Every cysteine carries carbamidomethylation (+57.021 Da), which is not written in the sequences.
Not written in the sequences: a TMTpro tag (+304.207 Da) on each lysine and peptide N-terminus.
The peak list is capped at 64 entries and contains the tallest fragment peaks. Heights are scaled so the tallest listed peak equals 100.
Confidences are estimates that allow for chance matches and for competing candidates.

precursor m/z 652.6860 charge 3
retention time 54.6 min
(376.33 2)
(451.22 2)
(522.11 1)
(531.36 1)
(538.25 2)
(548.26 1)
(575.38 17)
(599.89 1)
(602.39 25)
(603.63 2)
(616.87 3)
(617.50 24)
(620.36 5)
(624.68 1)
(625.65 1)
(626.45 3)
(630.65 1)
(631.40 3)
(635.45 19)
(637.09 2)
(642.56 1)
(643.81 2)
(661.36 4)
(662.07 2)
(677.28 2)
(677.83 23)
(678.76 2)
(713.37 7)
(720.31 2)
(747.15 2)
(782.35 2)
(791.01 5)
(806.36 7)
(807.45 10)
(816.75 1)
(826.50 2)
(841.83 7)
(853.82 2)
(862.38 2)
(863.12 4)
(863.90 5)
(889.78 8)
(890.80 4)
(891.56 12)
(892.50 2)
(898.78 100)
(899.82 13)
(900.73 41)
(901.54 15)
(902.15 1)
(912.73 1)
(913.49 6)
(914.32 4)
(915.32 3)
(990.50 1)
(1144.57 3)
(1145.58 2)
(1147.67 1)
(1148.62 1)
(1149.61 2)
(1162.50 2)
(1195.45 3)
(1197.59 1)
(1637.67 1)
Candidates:
1. ASGDGDKDAWAVR: 0.99
Modifications: only the fixed ones
Error: +0.2 ppm
Intensity explained: 38%
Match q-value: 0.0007
Source protein: Aspartate aminotransferase, mitochondrial (Got2, P05202)
Protein positions: 250-262
Precursor neutral mass: 1955.036 Da
Peptide ends: one end was not made by the enzyme
Fragment ions: y_5 602.39 | y_7(2+) 575.38 | y_9(2+) 661.36 | y_12(2+) 791.01 | b_4 635.45 | b_6 807.45 | b_7(2+) 620.36 | b_8(2+) 677.83 | b_9(2+) 713.37 | b_10(2+) 806.36 | b_11(2+) 841.83 | b_12(2+) 891.56 | b_4-H2O 617.50

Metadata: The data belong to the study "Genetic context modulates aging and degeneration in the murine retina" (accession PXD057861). Biological source: Mus musculus. Experimental condition: material: retina; mixed conditions: nine mouse strains at 4, 12 and 18 months, both sexes, plus pooled carrier channel. Digestion: trypsin. Spectra were acquired by CID fragmentation; the instrument was Orbitrap Eclipse. MS2 resolution: low (0.5 m/z tolerance).